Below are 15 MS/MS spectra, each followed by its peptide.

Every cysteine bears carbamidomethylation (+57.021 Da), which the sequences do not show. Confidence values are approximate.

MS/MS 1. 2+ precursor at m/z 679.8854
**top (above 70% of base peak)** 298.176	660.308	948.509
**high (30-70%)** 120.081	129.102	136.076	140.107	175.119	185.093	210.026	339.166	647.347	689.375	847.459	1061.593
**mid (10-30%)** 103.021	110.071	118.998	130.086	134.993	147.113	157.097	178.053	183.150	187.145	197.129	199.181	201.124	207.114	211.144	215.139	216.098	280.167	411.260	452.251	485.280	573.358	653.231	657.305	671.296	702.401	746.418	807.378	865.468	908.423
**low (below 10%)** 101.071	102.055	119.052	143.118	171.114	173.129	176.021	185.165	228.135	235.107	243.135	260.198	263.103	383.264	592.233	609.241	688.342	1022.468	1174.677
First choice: SPLLTTVAQVSSR
P(correct): 0.99
Theoretical neutral mass: 1357.7565 Da
Protein's organism: Saccharomyces cerevisiae
Matched peaks: y1 = 175.119, y6 = 647.347, y7 = 746.418, y8 = 847.459, y9 = 948.509, y10 = 1061.593, y11 = 1174.677, b2 = 185.093, b3 = 298.176, b4 = 411.260, b3-H2O = 280.167, a2 = 157.097, a4 = 383.264, immonium Q = 101.071

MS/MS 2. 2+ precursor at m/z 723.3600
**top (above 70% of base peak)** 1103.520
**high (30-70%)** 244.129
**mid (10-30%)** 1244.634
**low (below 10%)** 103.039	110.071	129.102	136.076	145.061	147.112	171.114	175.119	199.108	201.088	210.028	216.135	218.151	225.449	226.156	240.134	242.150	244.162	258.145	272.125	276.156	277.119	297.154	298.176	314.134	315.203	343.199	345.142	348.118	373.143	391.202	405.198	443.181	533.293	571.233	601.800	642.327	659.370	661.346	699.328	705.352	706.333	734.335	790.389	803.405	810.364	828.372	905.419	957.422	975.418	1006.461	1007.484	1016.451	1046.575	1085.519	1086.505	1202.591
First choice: SGVVPTDEQKEEK
P(correct): 0.99
Theoretical neutral mass: 1444.7046 Da
Protein's organism: Saccharomyces cerevisiae
Matched peaks: y1 = 147.112, y2 = 276.156, y3 = 405.198, y4 = 533.293, y5 = 661.346, y6 = 790.389, y7 = 905.419, y8 = 1006.461, y9 = 1103.520, y10 = 1202.591, y10(2+) = 601.800, b2 = 145.061, b3 = 244.129, b4 = 343.199, y1-H2O = 129.102, y2-H2O = 258.145, y9-H2O = 1085.519, y9-NH3 = 1086.505, y11-H2O(2+) = 642.327, a3 = 216.135, a4 = 315.203, internal PT-CO = 171.114, internal PT = 199.108, internal VPT = 298.176, internal PTD = 314.134, internal PTDE = 443.181, internal PTDEQ = 571.233, internal PTDEQK = 699.328

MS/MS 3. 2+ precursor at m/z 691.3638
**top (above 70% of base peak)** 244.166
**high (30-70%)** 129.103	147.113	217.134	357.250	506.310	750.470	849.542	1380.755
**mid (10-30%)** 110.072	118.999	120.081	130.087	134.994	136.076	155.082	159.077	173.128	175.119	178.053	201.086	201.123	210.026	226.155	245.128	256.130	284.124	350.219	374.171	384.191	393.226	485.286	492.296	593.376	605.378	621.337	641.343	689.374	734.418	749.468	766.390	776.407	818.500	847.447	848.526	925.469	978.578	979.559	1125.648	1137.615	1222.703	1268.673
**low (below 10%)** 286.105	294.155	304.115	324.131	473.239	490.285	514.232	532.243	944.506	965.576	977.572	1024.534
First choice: [Acetyl]-ASTDFSKIETLK
P(correct): 0.90
Theoretical neutral mass: 1380.7137 Da
Protein's organism: Saccharomyces cerevisiae
Matched peaks: y1 = 147.113, y4 = 490.285, y7 = 818.500, y8 = 965.576, y11 = 1268.673, b2 = 201.086, y1-H2O = 129.103, y1-NH3 = 130.087, b3-H2O = 284.124, immonium F = 120.081

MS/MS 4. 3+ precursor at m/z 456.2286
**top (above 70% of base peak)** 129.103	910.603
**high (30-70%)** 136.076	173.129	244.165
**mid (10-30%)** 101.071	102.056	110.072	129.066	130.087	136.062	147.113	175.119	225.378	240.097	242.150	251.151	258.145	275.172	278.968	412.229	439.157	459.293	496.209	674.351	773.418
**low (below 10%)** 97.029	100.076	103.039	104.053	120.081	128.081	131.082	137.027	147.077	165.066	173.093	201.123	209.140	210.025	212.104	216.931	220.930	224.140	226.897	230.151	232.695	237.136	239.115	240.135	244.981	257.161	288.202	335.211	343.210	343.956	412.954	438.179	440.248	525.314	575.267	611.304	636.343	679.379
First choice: QQQEEAQLHQK
P(correct): 0.90
Theoretical neutral mass: 1365.6637 Da
Protein's organism: Saccharomyces cerevisiae
Matched peaks: y1 = 147.113, y2 = 275.172, y3 = 412.229, y4 = 525.314, y1-H2O = 129.103, y1-NH3 = 130.087, y2-H2O = 257.161, y2-NH3 = 258.145, y5-NH3 = 636.343, y10-NH3(2+) = 611.304, b2-H2O = 239.115, b2-NH3 = 240.097, b4-H2O = 496.209, a1 = 101.071, immonium E = 102.056, immonium H = 110.072

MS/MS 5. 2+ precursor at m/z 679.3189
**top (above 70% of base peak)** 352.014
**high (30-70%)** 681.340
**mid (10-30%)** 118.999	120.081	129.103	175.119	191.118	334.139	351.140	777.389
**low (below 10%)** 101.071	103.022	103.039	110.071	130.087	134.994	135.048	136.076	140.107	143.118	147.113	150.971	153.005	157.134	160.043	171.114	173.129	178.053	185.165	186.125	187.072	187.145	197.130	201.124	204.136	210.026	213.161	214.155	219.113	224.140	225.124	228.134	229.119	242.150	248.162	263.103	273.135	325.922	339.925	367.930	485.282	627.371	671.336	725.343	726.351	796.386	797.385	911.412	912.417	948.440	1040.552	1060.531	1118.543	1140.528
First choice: AFDLDAGDYTAAK
P(correct): 0.99
Theoretical neutral mass: 1356.6198 Da
Protein's organism: Saccharomyces cerevisiae
Matched peaks: y1 = 147.113, y7 = 725.343, y8 = 796.386, y9 = 911.412, b2 = 219.113, b3 = 334.139, y1-H2O = 129.103, y1-NH3 = 130.087, y2-NH3 = 201.124, a2 = 191.118, immonium F = 120.081, immonium Y = 136.076

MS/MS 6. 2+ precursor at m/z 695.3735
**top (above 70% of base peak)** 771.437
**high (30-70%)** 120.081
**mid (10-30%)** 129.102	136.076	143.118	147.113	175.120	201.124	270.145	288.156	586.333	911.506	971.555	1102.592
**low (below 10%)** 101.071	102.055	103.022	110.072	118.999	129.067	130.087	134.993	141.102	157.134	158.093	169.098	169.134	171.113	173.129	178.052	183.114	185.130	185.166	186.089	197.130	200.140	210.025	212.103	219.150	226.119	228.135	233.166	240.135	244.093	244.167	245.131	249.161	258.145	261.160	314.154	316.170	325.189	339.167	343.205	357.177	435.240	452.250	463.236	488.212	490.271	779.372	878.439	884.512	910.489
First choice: SSLMSIPSGELLR
P(correct): 0.90
Theoretical neutral mass: 1388.7334 Da
Protein's organism: Saccharomyces cerevisiae
Matched peaks: y1 = 175.120, y7 = 771.437, y8 = 884.512, y9 = 971.555, y10 = 1102.592, b3 = 288.156, y1-NH3 = 158.093, b3-H2O = 270.145, b5-H2O = 488.212, immonium E = 102.055

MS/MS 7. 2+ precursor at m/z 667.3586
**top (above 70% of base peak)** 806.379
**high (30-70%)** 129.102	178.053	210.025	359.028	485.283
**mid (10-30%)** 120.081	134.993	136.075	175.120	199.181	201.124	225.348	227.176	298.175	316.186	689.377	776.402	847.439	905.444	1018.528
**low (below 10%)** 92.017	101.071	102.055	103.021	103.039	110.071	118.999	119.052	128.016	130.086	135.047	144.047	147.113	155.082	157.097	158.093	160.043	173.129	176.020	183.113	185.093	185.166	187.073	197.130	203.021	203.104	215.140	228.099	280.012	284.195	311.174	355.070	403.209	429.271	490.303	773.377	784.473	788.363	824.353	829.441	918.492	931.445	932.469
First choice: TTILVPSSSSWR
P(correct): 0.90
Theoretical neutral mass: 1332.7038 Da
Protein's organism: Saccharomyces cerevisiae
Matched peaks: y1 = 175.120, y7 = 806.379, y8 = 905.444, y9 = 1018.528, b2 = 203.104, b3 = 316.186, b4 = 429.271, y1-NH3 = 158.093, y7-H2O = 788.363, b2-H2O = 185.093, b3-H2O = 298.175

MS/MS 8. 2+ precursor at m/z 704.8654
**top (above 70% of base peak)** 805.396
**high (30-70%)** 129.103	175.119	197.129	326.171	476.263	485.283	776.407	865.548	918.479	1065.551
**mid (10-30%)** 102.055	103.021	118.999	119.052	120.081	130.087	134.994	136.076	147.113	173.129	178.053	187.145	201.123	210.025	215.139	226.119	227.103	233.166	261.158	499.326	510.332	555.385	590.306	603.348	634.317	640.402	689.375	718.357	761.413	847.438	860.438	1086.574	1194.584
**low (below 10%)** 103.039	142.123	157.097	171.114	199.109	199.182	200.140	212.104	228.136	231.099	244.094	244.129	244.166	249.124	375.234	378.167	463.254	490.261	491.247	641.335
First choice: LTEFLSQNPGFR
P(correct): 0.99
Theoretical neutral mass: 1407.7147 Da
Protein's organism: Saccharomyces cerevisiae
Matched peaks: y1 = 175.119, y4 = 476.263, y5 = 590.306, y7 = 805.396, y8 = 918.479, y9 = 1065.551, y10 = 1194.584, b2 = 215.139, b4 = 491.247, b2-H2O = 197.129, b3-H2O = 326.171, a2 = 187.145, a4 = 463.254, internal TEF = 378.167, immonium E = 102.055, immonium F = 120.081

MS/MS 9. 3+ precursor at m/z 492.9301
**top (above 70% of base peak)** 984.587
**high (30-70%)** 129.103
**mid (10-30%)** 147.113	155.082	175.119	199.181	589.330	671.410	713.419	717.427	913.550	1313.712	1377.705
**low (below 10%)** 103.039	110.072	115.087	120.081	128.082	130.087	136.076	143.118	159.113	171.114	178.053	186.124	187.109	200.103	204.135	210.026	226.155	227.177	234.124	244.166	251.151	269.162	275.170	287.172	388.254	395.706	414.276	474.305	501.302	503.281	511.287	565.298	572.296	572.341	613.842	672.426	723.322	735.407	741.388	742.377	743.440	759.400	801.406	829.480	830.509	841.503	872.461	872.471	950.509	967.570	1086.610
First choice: VSGM[Oxidation]GTSKPLDLAGK
P(correct): 0.99
Theoretical neutral mass: 1475.7654 Da
Protein's organism: Saccharomyces cerevisiae
Matched peaks: y1 = 147.113, y2 = 204.135, y3 = 275.170, y4 = 388.254, y5 = 503.281, y7 = 713.419, y8 = 841.503, y11 = 1086.610, y14 = 1377.705, b2 = 187.109, y1-H2O = 129.103, y1-NH3 = 130.087, y2-H2O = 186.124, y14-CH4SO = 1313.712, a2 = 159.113

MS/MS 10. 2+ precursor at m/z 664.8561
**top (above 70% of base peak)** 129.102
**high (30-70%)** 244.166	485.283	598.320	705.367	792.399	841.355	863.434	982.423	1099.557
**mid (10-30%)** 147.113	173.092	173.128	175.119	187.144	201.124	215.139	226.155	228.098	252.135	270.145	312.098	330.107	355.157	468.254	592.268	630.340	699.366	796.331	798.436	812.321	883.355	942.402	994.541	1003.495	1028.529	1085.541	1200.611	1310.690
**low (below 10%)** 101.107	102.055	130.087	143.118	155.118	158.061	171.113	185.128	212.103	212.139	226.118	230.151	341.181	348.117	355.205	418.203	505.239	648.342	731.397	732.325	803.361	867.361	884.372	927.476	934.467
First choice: KTATEVTPQEPK
P(correct): 0.99
Theoretical neutral mass: 1327.6983 Da
Protein's organism: Saccharomyces cerevisiae
Matched peaks: y1 = 147.113, y2 = 244.166, y5 = 598.320, y6 = 699.366, y7 = 798.436, y8 = 927.476, y9 = 1028.529, y10 = 1099.557, y11 = 1200.611, b2 = 230.151, b6 = 630.340, b7 = 731.397, b10 = 1085.541, y1-H2O = 129.102, y1-NH3 = 130.087, y2-H2O = 226.155, y6-H2O(2+) = 341.181, b2-H2O = 212.139, a1 = 101.107, immonium E = 102.055

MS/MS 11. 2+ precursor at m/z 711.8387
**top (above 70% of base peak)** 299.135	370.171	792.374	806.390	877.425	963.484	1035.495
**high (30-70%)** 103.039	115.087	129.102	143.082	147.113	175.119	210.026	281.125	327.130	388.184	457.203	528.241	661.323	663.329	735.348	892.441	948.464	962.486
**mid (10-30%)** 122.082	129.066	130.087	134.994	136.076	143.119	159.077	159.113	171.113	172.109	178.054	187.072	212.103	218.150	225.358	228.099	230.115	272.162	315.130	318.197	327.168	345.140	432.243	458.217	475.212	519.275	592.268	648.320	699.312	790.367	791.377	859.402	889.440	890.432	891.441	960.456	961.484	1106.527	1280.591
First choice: SLDMVAAGVQEM[Oxidation]R
P(correct): 0.90
Theoretical neutral mass: 1421.6643 Da
Protein's organism: Chlamydomonas reinhardtii
Matched peaks: y1 = 175.119, y6 = 735.348, y7 = 806.390, y8 = 877.425, y8-H2O = 859.402, b5-H2O = 528.241

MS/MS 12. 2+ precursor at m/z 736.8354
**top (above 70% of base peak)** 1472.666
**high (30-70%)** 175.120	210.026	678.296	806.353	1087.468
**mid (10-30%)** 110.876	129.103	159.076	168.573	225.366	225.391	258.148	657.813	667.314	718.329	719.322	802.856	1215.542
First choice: SAVQSGHQGSNNMR
P(correct): 0.90
Theoretical neutral mass: 1471.6586 Da
Protein's organism: Saccharomyces cerevisiae
Matched peaks: y1 = 175.120, y6 = 678.296, y7 = 806.353, y10 = 1087.468, y11 = 1215.542, y12(2+) = 657.813, b2 = 159.076, b3 = 258.148, b7 = 667.314, p = 1472.666

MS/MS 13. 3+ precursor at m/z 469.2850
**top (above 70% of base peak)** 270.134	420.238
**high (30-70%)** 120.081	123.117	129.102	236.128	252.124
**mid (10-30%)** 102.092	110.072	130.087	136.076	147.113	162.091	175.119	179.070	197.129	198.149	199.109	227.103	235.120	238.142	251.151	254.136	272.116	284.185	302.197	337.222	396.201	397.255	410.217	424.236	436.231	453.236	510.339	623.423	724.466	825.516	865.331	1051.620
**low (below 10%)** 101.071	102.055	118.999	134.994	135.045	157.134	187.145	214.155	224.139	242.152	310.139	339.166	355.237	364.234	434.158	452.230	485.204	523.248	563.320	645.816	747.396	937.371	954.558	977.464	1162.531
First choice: QLLPETTIIHLK
P(correct): 0.99
Theoretical neutral mass: 1404.8341 Da
Protein's organism: Saccharomyces cerevisiae
Matched peaks: y1 = 147.113, y3 = 397.255, y4 = 510.339, y5 = 623.423, y6 = 724.466, y7 = 825.516, y8 = 954.558, y9 = 1051.620, b2 = 242.152, b3 = 355.237, y1-H2O = 129.102, y1-NH3 = 130.087, b2-H2O = 224.139, b3-H2O = 337.222, b5-H2O = 563.320, a1 = 101.071, a2 = 214.155, internal IIH = 364.234, immonium E = 102.055, immonium H = 110.072

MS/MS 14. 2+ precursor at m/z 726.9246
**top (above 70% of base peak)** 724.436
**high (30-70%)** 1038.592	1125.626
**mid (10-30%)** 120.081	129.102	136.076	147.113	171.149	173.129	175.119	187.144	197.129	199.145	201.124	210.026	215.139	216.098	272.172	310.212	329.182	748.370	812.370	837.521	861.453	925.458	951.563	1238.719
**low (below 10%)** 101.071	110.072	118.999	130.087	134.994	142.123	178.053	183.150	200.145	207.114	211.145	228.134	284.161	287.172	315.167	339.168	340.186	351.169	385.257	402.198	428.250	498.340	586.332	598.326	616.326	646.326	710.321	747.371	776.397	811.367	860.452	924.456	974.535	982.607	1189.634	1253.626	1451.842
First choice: ITLSSNLPEIIPR
P(correct): 0.99
Theoretical neutral mass: 1451.8348 Da
Protein's organism: Saccharomyces cerevisiae
Matched peaks: y1 = 175.119, y2 = 272.172, y3 = 385.257, y4 = 498.340, y6 = 724.436, y7 = 837.521, y8 = 951.563, y9 = 1038.592, y10 = 1125.626, y11 = 1238.719, b2 = 215.139, b6 = 616.326, b2-H2O = 197.129, b3-H2O = 310.212, b6-H2O = 598.326, a2 = 187.144, internal LS-CO = 173.129, internal LP-CO = 183.150, internal LS = 201.124, internal LP = 211.145, internal NL = 228.134, internal SNL = 315.167, internal LPE = 340.186, internal LSSN = 402.198

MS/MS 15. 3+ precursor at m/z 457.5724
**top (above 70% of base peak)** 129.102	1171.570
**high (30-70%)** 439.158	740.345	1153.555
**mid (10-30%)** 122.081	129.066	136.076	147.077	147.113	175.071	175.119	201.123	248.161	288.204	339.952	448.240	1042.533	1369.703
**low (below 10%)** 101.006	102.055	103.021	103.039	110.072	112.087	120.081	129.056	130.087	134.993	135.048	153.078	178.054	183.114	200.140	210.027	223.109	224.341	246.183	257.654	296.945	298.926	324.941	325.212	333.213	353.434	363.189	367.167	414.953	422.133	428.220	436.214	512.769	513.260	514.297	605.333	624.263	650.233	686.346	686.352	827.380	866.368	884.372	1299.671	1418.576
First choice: AKEERENPELR
P(correct): 0.99
Theoretical neutral mass: 1369.6950 Da
Protein's organism: Saccharomyces cerevisiae
Matched peaks: y1 = 175.119, y2 = 288.204, y4 = 514.297, y4(2+) = 257.654, y8 = 1042.533, y9 = 1171.570, y10 = 1299.671, b2 = 200.140, y7-H2O(2+) = 448.240, y8-H2O(2+) = 512.769, y8-NH3(2+) = 513.260, y9-H2O = 1153.555, b2-NH3 = 183.114, b6-H2O(2+) = 363.189, immonium E = 102.055, immonium R-NH3 = 112.087

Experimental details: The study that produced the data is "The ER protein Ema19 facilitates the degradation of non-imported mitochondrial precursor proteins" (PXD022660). Species in the dataset: Chlamydomonas reinhardtii and Saccharomyces cerevisiae. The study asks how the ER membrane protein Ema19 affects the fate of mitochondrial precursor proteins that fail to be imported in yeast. Proteins were proteolysed with trypsin. Acquisition instrument: Q Exactive HF. Fragment m/z values are singly charged equivalents where a charge could be assigned, and as recorded otherwise.